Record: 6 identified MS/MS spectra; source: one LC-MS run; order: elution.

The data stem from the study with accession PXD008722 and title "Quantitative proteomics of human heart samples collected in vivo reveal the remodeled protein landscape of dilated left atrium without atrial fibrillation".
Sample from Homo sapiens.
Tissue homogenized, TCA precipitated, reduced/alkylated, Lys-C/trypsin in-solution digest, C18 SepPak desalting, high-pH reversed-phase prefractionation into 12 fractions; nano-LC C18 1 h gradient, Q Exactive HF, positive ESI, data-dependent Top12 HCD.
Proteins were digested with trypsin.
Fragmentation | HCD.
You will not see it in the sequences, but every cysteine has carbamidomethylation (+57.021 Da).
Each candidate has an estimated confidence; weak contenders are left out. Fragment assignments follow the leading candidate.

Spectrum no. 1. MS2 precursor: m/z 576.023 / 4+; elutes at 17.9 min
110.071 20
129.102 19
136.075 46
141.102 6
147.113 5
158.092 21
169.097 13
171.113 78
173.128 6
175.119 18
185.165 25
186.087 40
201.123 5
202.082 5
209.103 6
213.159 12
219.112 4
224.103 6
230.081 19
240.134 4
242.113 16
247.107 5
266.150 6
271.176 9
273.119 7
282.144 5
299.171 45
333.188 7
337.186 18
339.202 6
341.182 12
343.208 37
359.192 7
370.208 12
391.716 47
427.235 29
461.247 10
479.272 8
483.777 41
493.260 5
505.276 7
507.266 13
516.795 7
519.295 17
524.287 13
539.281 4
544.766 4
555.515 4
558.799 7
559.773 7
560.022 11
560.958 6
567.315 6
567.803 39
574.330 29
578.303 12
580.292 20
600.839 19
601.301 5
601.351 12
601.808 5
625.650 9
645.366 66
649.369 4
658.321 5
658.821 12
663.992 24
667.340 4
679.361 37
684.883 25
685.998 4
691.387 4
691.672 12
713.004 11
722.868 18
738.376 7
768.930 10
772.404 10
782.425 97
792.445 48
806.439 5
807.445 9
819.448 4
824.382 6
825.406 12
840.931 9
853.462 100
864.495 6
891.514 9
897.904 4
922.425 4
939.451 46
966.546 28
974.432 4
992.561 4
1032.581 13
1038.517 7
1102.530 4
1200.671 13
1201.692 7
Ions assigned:
| m/z | ion |
|---|---|
| 175.119 | y(1)+ +R |
| 343.208 | y(3)+ +PA |
| 544.766 | y(9)++ |
| 658.821 | y(11)++ +DI |
| 722.868 | y(12)++ +K |
| 772.404 | y(13)++ +V |
| 840.931 | y(14)++ +H |
| 560.958 | y(14)+++ |
| 625.650 | y(16)+++ +GH |
| 663.992 | y(17)+++ +D |
| 713.004 | y(18)+++ +M[Oxidation] |
| 158.092 | y(1)-NH3+ |
| 247.107 | b(2)-CH4SO+ |
| 559.773 | precursor-CH4SO++++ |
| 110.071 | Imm-H |
| 136.075 | Imm-Y |
| 560.022 | precursor-CH4SO++++ iso1 |
ID: YM[Oxidation]DGHHVKDISCLNRDPAR picked at isotope +1
Assignment confidence: fairly high, 90%
Close rivals: YMDGH[Oxidation]HVKDISCLNRDPAR picked at isotope +1 - very low, 5%

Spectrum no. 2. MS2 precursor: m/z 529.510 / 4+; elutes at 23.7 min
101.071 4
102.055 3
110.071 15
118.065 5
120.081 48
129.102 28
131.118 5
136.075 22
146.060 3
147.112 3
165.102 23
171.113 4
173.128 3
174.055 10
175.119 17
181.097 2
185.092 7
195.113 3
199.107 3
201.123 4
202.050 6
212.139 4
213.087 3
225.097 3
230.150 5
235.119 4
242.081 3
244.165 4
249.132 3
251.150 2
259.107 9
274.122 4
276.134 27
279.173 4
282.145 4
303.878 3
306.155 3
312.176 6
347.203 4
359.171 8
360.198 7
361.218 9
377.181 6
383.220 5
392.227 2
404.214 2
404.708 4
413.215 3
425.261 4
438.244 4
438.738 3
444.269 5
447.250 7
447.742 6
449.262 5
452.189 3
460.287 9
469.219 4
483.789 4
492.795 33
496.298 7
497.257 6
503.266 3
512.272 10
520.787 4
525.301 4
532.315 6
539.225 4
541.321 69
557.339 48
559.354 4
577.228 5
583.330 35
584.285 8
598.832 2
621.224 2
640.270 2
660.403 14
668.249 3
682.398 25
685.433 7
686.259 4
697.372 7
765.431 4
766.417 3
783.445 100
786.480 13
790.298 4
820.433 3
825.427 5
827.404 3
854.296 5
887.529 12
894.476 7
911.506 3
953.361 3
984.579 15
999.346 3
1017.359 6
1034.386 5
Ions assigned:
| m/z | ion |
|---|---|
| 175.119 | y(1)+ +R |
| 347.203 | y(3)+ +TA |
| 460.287 | y(4)+ +L |
| 557.339 | y(5)+ +P |
| 279.173 | y(5)++ |
| 685.433 | y(6)+ +K |
| 786.480 | y(7)+ +T |
| 887.529 | y(8)+ +T |
| 444.269 | y(8)++ |
| 984.579 | y(9)+ +P |
| 492.795 | y(9)++ |
| 541.321 | y(10)++ +P |
| 361.218 | y(10)+++ |
| 598.832 | y(11)++ +D |
| 469.219 | b(3)+ +W[Dioxidation]LH |
| 1034.386 | b(8)+ |
| 165.102 | y(3)-H2O++ |
| 483.789 | y(9)-H2O++ |
| 532.315 | y(10)-H2O++ |
| 525.301 | PPTTK internal |
| 110.071 | Imm-H |
ID: W[Dioxidation]LHSM[Oxidation]TDDPPTTKPLTAR
Assignment confidence: fairly high, 90%

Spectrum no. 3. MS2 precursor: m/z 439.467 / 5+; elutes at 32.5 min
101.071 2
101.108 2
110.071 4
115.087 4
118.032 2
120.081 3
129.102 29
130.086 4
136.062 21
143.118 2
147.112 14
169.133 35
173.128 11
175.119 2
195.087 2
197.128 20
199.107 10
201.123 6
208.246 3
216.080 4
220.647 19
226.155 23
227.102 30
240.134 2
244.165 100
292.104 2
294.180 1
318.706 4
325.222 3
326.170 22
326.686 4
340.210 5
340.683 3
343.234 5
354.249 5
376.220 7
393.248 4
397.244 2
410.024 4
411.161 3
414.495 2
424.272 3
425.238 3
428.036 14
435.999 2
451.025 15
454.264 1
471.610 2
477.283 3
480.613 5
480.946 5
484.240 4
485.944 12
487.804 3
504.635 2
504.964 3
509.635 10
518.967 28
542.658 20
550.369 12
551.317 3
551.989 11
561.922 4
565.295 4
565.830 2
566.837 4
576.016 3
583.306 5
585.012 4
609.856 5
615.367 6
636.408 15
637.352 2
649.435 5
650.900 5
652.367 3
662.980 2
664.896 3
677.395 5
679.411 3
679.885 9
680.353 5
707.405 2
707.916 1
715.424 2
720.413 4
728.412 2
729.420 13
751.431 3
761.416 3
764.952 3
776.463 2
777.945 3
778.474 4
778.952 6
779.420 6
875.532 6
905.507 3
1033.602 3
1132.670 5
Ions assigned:
| m/z | ion |
|---|---|
| 147.112 | y(1)+ +K |
| 244.165 | y(2)+ +P |
| 343.234 | y(3)+ +V |
| 220.647 | y(4)++ +P |
| 636.408 | y(6)+ +PV |
| 318.706 | y(6)++ |
| 609.856 | y(11)++ |
| 707.916 | y(13)++ +PV |
| 197.128 | b(2)+ +VP |
| 326.170 | b(3)+ +E |
| 425.238 | b(4)+ +V |
| 778.474 | b(7)+ +PKK |
| 875.532 | b(8)+ +P |
| 487.804 | b(9)++ +V |
| 729.420 | b(13)++ |
| 778.952 | b(14)++ +V |
| 551.989 | b(15)+++ +P |
| 585.012 | b(16)+++ +V |
| 129.102 | y(1)-H2O+ |
| 130.086 | y(1)-NH3+ |
| 226.155 | y(2)-H2O+ |
| 325.222 | y(3)-H2O+ |
| 720.413 | b(13)-H2O++ |
| 169.133 | a(2)+ |
| 397.244 | a(4)+ |
| 294.180 | PVP internal |
| 354.249 | PKK internal |
| 393.248 | VPVP internal |
| 454.264 | EVPK internal |
| 484.240 | PEEK internal |
| 550.369 | PKKPV internal |
| 551.317 | PEVPK internal |
| 583.306 | PEEKV internal |
| 679.411 | PEVPKK internal |
| 101.108 | Imm-K |
ID: VPEVPKKPVPEEKVPVPVPK picked at isotope +1
Assignment confidence: high, 99%

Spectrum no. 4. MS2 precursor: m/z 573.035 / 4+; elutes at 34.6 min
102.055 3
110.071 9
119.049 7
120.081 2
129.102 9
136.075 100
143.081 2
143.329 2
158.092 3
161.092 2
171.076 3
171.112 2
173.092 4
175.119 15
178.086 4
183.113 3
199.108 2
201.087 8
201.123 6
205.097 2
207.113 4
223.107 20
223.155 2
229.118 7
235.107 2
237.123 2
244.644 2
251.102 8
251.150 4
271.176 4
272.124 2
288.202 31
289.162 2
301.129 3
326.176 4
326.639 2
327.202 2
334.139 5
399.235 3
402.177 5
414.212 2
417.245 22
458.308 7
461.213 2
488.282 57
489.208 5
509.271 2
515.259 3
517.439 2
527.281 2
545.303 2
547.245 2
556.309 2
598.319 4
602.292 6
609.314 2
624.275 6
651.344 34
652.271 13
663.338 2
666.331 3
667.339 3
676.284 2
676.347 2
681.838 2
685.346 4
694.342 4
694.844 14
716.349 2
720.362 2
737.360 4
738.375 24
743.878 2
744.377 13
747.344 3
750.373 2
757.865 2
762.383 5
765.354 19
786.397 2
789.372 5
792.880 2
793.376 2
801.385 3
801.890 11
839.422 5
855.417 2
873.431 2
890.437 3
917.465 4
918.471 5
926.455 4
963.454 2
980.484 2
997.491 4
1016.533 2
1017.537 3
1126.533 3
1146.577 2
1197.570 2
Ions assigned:
| m/z | ion |
|---|---|
| 175.119 | y(1)+ +R |
| 288.202 | y(2)+ +L |
| 417.245 | y(3)+ +E |
| 488.282 | y(4)+ +A |
| 244.644 | y(4)++ |
| 651.344 | y(5)+ +Y |
| 326.176 | y(5)++ |
| 738.375 | y(6)+ +S |
| 839.422 | y(7)+ +T |
| 926.455 | y(8)+ +S |
| 997.491 | y(9)+ +A |
| 1126.533 | y(10)+ +E |
| 1197.570 | y(11)+ +A |
| 663.338 | y(12)++ +K |
| 762.383 | y(14)++ +PT |
| 251.102 | b(2)+ +YS |
| 652.271 | b(5)+ +TYH |
| 326.639 | b(5)++ |
| 765.354 | b(6)+ +I |
| 963.454 | b(8)+ +PT |
| 681.838 | b(12)++ |
| 158.092 | y(1)-NH3+ |
| 271.176 | y(2)-NH3+ |
| 399.235 | y(3)-H2O+ |
| 720.362 | y(6)-H2O+ |
| 334.139 | b(3)-H2O+ |
| 747.344 | b(6)-H2O+ |
| 716.349 | b(13)-H2O++ |
| 223.107 | a(2)+ |
| 624.275 | a(5)+ |
| 737.360 | a(6)+ |
| 171.112 | PT-CO internal |
| 173.092 | AE-CO internal |
| 199.108 | PT internal |
| 201.087 | AE internal |
| 207.113 | YA-CO internal |
| 223.155 | HI-CO internal |
| 235.107 | YA internal |
| 251.150 | HI internal |
| 272.124 | AEA internal |
| 301.129 | YH internal |
| 327.202 | PTK internal |
| 402.177 | TYH internal |
| 414.212 | YHI internal |
| 489.208 | STYH internal |
| 515.259 | TYHI internal |
| 527.281 | PTKAE internal |
| 598.319 | PTKAEA internal |
| 102.055 | Imm-E |
| 110.071 | Imm-H |
| 136.075 | Imm-Y |
ID: YSTYHIPTKAEASTSYAELR picked at isotope +1
Assignment confidence: high, 98%

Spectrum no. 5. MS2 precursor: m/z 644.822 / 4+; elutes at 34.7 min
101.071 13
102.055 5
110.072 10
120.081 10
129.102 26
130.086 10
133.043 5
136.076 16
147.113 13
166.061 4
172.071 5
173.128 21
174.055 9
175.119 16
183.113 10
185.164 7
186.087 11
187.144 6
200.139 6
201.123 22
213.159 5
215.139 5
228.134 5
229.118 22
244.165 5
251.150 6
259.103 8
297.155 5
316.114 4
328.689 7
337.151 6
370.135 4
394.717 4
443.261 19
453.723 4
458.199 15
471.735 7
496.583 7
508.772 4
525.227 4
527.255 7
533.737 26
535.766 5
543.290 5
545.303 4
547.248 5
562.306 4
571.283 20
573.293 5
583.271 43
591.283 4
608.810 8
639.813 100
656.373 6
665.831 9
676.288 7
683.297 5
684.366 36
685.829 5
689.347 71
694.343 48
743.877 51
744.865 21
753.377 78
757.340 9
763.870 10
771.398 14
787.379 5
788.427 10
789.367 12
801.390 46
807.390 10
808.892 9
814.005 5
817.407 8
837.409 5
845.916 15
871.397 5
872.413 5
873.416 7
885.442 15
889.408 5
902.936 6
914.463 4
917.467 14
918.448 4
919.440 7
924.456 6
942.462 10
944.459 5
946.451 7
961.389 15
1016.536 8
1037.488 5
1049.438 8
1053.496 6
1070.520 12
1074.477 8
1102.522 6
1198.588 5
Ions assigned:
| m/z | ion |
|---|---|
| 175.119 | y(1)+ +R |
| 562.306 | y(5)+ |
| 453.723 | y(8)++ +SQE |
| 533.737 | y(9)++ +C |
| 583.271 | y(10)++ +V |
| 639.813 | y(11)++ +L |
| 689.347 | y(12)++ +V |
| 753.377 | y(13)++ +Q |
| 817.407 | y(14)++ +Q |
| 845.916 | y(15)++ +G |
| 902.936 | y(16)++ +N |
| 946.451 | y(17)++ +S |
| 458.199 | b(4)+ |
| 571.283 | b(5)+ +I |
| 684.366 | b(6)+ +L |
| 771.398 | b(7)+ +S |
| 885.442 | b(8)+ +N |
| 942.462 | b(9)+ +G |
| 471.735 | b(9)++ |
| 1070.520 | b(10)+ +Q |
| 535.766 | b(10)++ |
| 1198.588 | b(11)+ +Q |
| 801.390 | y(7)-H2O+ |
| 889.408 | y(8)-NH3+ |
| 1049.438 | y(9)-NH3+ |
| 525.227 | y(9)-NH3++ |
| 744.865 | y(13)-NH3++ |
| 808.892 | y(14)-NH3++ |
| 837.409 | y(15)-NH3++ |
| 924.456 | b(9)-H2O+ |
| 1053.496 | b(10)-NH3+ |
| 527.255 | b(10)-NH3++ |
| 591.283 | b(11)-NH3++ |
| 543.290 | a(5)+ |
| 656.373 | a(6)+ |
| 914.463 | a(9)+ |
| 172.071 | NG internal |
| 173.128 | LS-CO internal |
| 183.113 | LS-H2O internal |
| 185.164 | VL-CO internal |
| 186.087 | GQ internal |
| 200.139 | QV-CO internal |
| 201.123 | LS internal |
| 213.159 | VL internal |
| 228.134 | QV internal |
| 229.118 | DI internal |
| 259.103 | SNG internal |
| 101.071 | Imm-Q |
| 102.055 | Imm-E |
| 133.043 | Imm-C(cam) |
ID: GERDILSNGQQVLVCSQEGSSRR picked at isotope +1
Assignment confidence: high, 99%

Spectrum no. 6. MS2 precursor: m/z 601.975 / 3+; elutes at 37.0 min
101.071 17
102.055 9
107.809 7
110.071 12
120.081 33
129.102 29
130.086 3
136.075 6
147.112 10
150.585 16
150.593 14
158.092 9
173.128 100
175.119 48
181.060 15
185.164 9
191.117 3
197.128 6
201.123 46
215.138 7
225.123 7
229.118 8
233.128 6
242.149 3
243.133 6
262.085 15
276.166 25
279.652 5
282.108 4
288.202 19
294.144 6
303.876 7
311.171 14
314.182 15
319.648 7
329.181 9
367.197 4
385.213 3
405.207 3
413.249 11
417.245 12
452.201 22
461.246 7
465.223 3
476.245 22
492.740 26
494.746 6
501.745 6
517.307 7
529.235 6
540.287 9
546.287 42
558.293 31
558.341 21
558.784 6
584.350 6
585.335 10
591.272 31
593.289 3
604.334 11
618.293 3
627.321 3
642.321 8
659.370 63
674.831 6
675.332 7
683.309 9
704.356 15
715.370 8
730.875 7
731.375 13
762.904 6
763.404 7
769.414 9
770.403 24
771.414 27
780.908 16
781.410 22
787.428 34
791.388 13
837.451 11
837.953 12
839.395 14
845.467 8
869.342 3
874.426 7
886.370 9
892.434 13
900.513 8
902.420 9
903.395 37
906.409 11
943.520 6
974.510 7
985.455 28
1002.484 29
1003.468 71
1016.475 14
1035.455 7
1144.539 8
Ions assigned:
| m/z | ion |
|---|---|
| 175.119 | y(1)+ +R |
| 288.202 | y(2)+ +L |
| 417.245 | y(3)+ +E |
| 546.287 | y(4)+ +E |
| 659.370 | y(5)+ +L |
| 787.428 | y(6)+ +Q |
| 900.513 | y(7)+ +L |
| 771.414 | y(12)++ |
| 262.085 | b(2)+ +NM[Oxidation] |
| 903.395 | b(7)+ |
| 452.201 | b(7)++ |
| 1016.475 | b(8)+ +L |
| 1144.539 | b(9)+ +Q |
| 158.092 | y(1)-NH3+ |
| 769.414 | y(6)-H2O+ |
| 770.403 | y(6)-NH3+ |
| 385.213 | y(6)-H2O++ |
| 762.904 | y(12)-NH3++ |
| 311.171 | b(3)-CH4SO+ |
| 839.395 | b(7)-CH4SO+ |
| 886.370 | b(7)-NH3+ |
| 529.235 | REQD internal |
| 101.071 | Imm-Q |
| 102.055 | Imm-E |
| 763.404 | y(12)-NH3++ iso1 |
ID: NM[Oxidation]IREQDLQLEELR picked at isotope +1
Assignment confidence: high, 99%